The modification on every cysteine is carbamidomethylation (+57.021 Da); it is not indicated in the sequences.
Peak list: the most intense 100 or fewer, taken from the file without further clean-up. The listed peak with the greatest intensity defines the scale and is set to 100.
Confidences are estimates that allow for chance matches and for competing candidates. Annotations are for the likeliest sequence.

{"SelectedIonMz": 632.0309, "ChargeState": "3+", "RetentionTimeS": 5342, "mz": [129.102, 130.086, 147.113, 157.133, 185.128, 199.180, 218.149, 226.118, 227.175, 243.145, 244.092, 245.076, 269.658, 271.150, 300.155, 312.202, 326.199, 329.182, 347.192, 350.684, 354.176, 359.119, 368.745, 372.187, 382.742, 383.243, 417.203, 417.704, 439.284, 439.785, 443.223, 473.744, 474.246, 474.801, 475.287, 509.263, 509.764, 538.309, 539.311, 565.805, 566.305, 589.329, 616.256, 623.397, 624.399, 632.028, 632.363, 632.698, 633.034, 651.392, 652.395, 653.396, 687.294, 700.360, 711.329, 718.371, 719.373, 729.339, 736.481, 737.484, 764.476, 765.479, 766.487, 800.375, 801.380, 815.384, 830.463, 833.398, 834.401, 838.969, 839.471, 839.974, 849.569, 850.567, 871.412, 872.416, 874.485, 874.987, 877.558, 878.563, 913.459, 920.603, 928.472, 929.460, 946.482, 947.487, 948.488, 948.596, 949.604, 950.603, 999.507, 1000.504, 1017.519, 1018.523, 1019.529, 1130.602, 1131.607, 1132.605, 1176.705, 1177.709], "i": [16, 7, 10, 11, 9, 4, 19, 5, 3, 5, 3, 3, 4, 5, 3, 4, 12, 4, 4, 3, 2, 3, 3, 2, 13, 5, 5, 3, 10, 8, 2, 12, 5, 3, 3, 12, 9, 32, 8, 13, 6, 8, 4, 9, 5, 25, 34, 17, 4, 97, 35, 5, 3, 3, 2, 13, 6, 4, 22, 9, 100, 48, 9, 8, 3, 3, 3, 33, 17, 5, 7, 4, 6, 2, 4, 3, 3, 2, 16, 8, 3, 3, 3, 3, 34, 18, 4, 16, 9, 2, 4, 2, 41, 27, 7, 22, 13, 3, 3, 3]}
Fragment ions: 147.113 y1 +K, 218.149 y2 +A, 347.192 y3 +E, 475.287 y4 +K, 589.329 y5 +N, 718.371 y6 +E, 833.398 y7 +D, 417.203 y7 2+, 946.482 y8 +L, 473.744 y8 2+, 1017.519 y9 +A, 509.263 y9 2+, 1130.602 y10 +I, 565.805 y10 2+, 271.150 b2 +RN, 538.309 b5 +PLG, 269.658 b5 2+, 651.392 b6 +L, 326.199 b6 2+, 764.476 b7 +I, 382.742 b7 2+, 877.558 b8 +I, 439.284 b8 2+, 948.596 b9 +A, 474.801 b9 2+, 1176.705 b11 +LD, 838.969 b15 2+, 874.485 b16 2+ +A, 129.102 y1-H2O, 130.086 y1-NH3, 329.182 y3-H2O, 700.360 y6-H2O, 350.684 y6-H2O 2+, 815.384 y7-H2O, 928.472 y8-H2O, 929.460 y8-NH3, 999.507 y9-H2O, 830.463 b15-NH3 2+, 623.397 a6, 736.481 a7, 849.569 a8, 920.603 a9, 632.028 precursor 3+, 157.133 int(IA-CO), 185.128 int(IA), 199.180 int(LI-CO), 227.175 int(LI), 243.145 int(NK), 244.092 int(EN), 245.076 int(DE), 300.155 int(ALD), 354.176 int(ENK-H2O), 359.119 int(DEN), 372.187 int(ENK), 443.223 int(NKEA), 383.243 b7 2+ isotope, 417.704 y7 2+ isotope, 439.785 b8 2+ isotope, 474.246 y8 2+ isotope, 509.764 y9 2+ isotope, 539.311 b5 isotope, 566.305 y10 2+ isotope, 624.399 a6 isotope, 632.363 precursor 3+ isotope, 632.698 precursor 3+ 2nd isotope, 633.034 precursor 3+ 3rd isotope, 652.395 b6 isotope, 653.396 b6 2nd isotope, 719.373 y6 isotope, 737.484 a7 isotope, 765.479 b7 isotope, 766.487 b7 2nd isotope, 834.401 y7 isotope, 839.471 b15 2+ isotope, 839.974 b15 2+ 2nd isotope, 850.567 a8 isotope, 874.987 b16 2+ isotope, 878.563 b8 isotope, 947.487 y8 isotope, 948.488 y8 2nd isotope, 949.604 b9 isotope, 950.603 b9 2nd isotope, 1000.504 y9-H2O isotope, 1018.523 y9 isotope, 1019.529 y9 2nd isotope, 1131.607 y10 isotope, 1132.605 y10 2nd isotope, 1177.709 b11 isotope
Best candidate: RNPLGLIIALDENKEAK
Reliability: confident, 99%
Formula: C83H144N24O26 | Explained intensity: 96% | Bonds covered: 13 of 16 | Observed mass: 1893.071 Da | Residues the ladder does not order: R1-N2, P3-G5

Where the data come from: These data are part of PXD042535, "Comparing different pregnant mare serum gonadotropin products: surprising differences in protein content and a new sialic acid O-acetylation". Taxon: Equus caballus. Experimental condition: material: pregnant mare serum gonadotropin product; product: company D. Proteolytic enzyme: trypsin. The instrument was Q Exactive.